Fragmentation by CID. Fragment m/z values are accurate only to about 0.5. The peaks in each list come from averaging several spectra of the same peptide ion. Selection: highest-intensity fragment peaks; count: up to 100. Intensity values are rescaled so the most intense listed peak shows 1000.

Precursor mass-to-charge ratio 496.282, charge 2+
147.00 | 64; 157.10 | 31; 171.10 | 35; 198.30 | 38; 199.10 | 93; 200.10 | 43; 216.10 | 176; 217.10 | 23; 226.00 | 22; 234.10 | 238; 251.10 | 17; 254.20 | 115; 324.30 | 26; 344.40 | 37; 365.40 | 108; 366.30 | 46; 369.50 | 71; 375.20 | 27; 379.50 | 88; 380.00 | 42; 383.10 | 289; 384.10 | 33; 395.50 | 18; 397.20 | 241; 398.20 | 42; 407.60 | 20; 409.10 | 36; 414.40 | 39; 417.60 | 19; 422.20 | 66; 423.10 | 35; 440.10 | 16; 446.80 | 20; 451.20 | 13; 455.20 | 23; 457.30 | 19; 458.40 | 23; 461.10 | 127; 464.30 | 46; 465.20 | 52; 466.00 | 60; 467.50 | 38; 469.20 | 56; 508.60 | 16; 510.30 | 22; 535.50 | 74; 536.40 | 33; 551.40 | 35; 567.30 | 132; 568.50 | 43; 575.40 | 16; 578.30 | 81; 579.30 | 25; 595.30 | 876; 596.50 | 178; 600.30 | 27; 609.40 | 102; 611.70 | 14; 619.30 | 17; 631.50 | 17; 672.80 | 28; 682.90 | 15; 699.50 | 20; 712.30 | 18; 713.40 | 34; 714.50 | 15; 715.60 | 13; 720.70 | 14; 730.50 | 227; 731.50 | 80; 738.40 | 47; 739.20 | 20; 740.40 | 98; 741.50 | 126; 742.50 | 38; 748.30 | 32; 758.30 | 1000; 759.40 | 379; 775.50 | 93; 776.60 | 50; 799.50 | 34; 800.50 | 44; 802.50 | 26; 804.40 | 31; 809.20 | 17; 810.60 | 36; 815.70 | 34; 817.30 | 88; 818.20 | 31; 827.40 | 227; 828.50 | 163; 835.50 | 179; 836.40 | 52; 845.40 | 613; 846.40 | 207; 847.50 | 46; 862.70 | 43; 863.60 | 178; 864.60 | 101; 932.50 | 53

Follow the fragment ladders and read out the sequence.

The neutral mass calculated from the precursor m/z 496.282 and charge 2+ is 990.549 Da.

Take water plus a proton (19.018) as the start and read the y series from the C-terminus:
y1 147.00: +127.98 = K/Q
y2 234.10: +87.10 = S
y3 397.20: +163.10 = Y
y4 510.30: +113.10 = L/I
y5 609.40: +99.10 = V
y6 738.40: +129.00 = E
y7 835.50: +97.10 = P
Step from the last y ion to MH+: 156.06 = R

Starting from a proton (1.007), the b series reads from the N-terminus:
b2 254.20: +253.19 = perhaps P + R (order unknown)
b3 383.10: +128.90 = E
b5 595.30: +212.20 = perhaps D + P, or L/I + V (order unknown)
b6 758.30: +163.00 = Y
b7 845.40: +87.10 = S
Going from the last b ion to the whole peptide (MH+ minus water): 128.15 = K/Q

Calculated mass 990.550 Da; matched peptide RPEVLYSK. The steps do not tell L from I or K from Q, so the letters chosen there are not shown by the ladders.

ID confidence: 99%
What each peak is: 147.00: y1 | 216.10: y2-H2O | 234.10: y2 | 254.20: b2 | 383.10: b3 | 384.10: b3 isotope | 397.20: y3 | 398.20: y3 isotope | 464.30: b4-H2O | 465.20: b4-NH3 | 510.30: y4 | 567.30: a5 | 578.30: b5-NH3 | 579.30: b5-NH3 isotope | 595.30: b5 | 609.40: y5 | 738.40: y6 | 740.40: b6-H2O | 741.50: b6-NH3 | 742.50: b6-NH3 isotope | 758.30: b6 | 759.40: b6 isotope | 827.40: b7-H2O | 835.50: y7 | 836.40: y7 isotope | 845.40: b7 | 846.40: b7 isotope